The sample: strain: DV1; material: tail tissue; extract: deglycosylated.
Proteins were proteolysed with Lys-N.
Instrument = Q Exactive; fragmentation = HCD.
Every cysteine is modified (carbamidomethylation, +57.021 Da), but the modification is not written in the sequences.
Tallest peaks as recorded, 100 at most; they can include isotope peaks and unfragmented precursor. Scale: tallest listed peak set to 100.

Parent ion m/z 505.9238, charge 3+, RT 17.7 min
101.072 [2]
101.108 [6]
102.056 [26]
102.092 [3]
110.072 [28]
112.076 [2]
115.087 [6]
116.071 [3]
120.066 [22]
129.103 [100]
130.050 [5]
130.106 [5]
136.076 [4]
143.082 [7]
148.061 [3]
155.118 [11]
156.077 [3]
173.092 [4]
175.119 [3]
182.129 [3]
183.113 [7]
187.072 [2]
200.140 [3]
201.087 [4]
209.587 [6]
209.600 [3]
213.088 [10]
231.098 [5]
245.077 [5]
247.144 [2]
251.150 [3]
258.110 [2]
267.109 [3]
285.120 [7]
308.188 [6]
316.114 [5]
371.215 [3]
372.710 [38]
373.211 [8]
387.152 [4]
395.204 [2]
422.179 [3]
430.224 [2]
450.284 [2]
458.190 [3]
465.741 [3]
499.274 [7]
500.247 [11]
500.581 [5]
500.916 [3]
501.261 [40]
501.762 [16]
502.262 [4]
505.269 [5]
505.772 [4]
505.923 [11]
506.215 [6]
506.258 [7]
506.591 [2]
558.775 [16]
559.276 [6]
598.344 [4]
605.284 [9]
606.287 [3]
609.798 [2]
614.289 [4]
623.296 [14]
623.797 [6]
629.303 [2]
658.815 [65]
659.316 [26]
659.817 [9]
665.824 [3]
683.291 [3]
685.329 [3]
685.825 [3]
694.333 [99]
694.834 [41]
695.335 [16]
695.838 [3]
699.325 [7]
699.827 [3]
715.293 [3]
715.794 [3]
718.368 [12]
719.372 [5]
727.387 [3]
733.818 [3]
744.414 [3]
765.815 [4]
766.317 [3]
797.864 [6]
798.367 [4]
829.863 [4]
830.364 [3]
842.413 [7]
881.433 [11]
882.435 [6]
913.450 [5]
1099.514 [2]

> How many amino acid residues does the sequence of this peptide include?
It has 14 residues.

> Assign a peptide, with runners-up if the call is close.
KAAEDAADEVQRRG
Est. probability: 0.99
Other contenders: none in contention

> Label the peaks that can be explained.
101.072 is imm. Q | 101.108 is a_1+ | 102.056 is imm. E | 115.087 is internal-AA-CO | 143.082 is internal-AA | 173.092 is internal-AE-CO | 182.129 is b_2-H2O+ | 183.113 is b_2-NH3+ | 187.072 is internal-DA | 200.140 is b_2+ | 201.087 is internal-AE | 245.077 is internal-ED | 258.110 is internal-DAA | 308.188 is y_5++ | 316.114 is internal-AED | 371.215 is y_3-NH3+ | 372.710 is y_6++ | 373.211 is y_6++ M+1 | 387.152 is internal-AAED | 430.224 is y_7++ | 465.741 is y_8++ | 499.274 is y_4-NH3+ | 500.247 is precursor-NH3+++ | 500.581 is precursor-NH3+++ M+1 | 500.916 is precursor-NH3+++ M+2 | 501.261 is y_9++ | 501.762 is y_9++ M+1 | 502.262 is y_9++ M+2 | 505.923 is precursor+++ | 506.258 is precursor+++ M+1 | 506.591 is precursor+++ M+2 | 558.775 is y_10++ | 559.276 is y_10++ M+1 | 598.344 is y_5-NH3+ | 614.289 is y_11-H2O++ | 623.296 is y_11++ | 623.797 is y_11++ M+1 | 658.815 is y_12++ | 659.316 is y_12++ M+1 | 659.817 is y_12++ M+2 | 685.329 is y_13-H2O++ | 685.825 is y_13-NH3++ | 694.333 is y_13++ | 694.834 is y_13++ M+1 | 695.335 is y_13++ M+2 | 695.838 is y_13++ M+3 | 727.387 is y_6-NH3+ | 744.414 is y_6+ | 842.413 is y_7-NH3+ | 913.450 is y_8-NH3+ | 1099.514 is y_10-NH3+

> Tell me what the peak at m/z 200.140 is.
The peak at m/z 200.140 comes from b_2+, that is, the first 2 residues (KA), charge 1+.